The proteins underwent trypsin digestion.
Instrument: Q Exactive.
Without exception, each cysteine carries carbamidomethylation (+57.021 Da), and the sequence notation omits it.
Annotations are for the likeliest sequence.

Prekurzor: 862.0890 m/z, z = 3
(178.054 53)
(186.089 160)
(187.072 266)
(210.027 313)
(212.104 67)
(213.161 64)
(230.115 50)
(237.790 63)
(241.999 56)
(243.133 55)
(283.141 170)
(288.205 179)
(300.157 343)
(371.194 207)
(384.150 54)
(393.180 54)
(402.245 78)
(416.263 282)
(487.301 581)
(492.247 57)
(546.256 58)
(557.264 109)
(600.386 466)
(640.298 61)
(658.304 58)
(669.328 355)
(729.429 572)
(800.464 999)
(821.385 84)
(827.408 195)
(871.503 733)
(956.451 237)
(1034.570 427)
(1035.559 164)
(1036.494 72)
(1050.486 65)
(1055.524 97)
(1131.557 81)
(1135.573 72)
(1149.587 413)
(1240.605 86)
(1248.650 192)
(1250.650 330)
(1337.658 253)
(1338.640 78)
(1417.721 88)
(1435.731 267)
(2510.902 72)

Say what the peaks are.
y2 +IR = 288.205 | y3 +Q = 416.263 | y4 +A = 487.301 | y5 +I = 600.386 | y6 +E = 729.429 | y7 +A = 800.464 | y8 +A = 871.503 | y9 +Y = 1034.570 | y10 +D = 1149.587 | y11 +T = 1250.650 | y13 +GQ = 1435.731 | b2 +GE = 187.072 | b3 +L = 300.157 | b4 +A = 371.194 | b6 +GE = 557.264 | b7 +T = 658.304 | b10 +YTQ = 1050.486 | y13-H2O = 1417.721 | b7-H2O = 640.298 | internal GQ = 186.089 | internal TQ-H2O = 212.104 | internal TQ = 230.115 | internal EL = 243.133 | internal YTQ = 393.180 | internal YTQV = 492.247

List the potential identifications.
GELAGETYTQVGQTDYAAEIAQIR
Certainty: almost certain
Probable second peptide in the scan: ATAYETGKVDVLPGGAVEYFDVQR (3+, m/z 862.43): y3 = 402.245 | y6 = 827.408 | y7 = 956.451 | b10 = 1036.494 | y8 = 1055.524 | b11 = 1135.573 | y11 = 1240.605 | b12 = 1248.650 | y12 = 1337.658